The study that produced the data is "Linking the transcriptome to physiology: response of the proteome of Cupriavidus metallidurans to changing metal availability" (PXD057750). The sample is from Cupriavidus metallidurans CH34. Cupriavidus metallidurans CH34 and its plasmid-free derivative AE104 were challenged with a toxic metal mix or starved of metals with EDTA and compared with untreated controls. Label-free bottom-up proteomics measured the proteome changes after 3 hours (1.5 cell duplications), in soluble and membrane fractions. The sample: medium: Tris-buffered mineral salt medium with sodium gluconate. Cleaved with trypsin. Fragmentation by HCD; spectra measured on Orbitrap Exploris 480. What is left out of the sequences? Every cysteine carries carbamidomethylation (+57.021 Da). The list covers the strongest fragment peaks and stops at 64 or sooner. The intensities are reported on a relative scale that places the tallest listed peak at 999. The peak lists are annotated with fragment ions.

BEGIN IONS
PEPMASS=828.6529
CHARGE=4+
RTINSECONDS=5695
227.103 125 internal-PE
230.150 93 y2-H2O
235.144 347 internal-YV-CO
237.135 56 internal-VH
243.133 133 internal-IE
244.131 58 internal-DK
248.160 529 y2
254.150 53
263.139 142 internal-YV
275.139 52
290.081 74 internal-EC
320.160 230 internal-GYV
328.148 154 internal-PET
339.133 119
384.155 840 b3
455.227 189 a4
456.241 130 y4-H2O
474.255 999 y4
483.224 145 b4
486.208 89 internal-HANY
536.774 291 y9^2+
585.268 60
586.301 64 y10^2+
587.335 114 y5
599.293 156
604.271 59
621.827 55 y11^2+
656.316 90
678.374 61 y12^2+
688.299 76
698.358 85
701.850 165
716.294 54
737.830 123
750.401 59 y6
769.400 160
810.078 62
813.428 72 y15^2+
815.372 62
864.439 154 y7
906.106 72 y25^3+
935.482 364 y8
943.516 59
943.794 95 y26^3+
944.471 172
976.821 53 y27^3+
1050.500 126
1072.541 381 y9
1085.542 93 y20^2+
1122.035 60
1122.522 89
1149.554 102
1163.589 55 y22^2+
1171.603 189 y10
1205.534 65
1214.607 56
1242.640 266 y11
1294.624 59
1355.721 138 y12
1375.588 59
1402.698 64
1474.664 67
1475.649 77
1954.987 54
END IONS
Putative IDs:
* YGYVIECTGVDKDADGNVIAVHANYLPETK - 99%
PTMs: only the fixed ones
Formula: C146H223N37O49S
Calculated mass: 3310.5816 Da
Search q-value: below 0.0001
Protein match: Glutamine--tRNA ligase (glnS, Q1LQ72)
Residues: 443-472
Protein's organism: Cupriavidus metallidurans
Order not fixed by the main ion series: Y1-Y3, E6-T8, G9-V10, D11-D15, G16-V18, P27-E28, T29-K30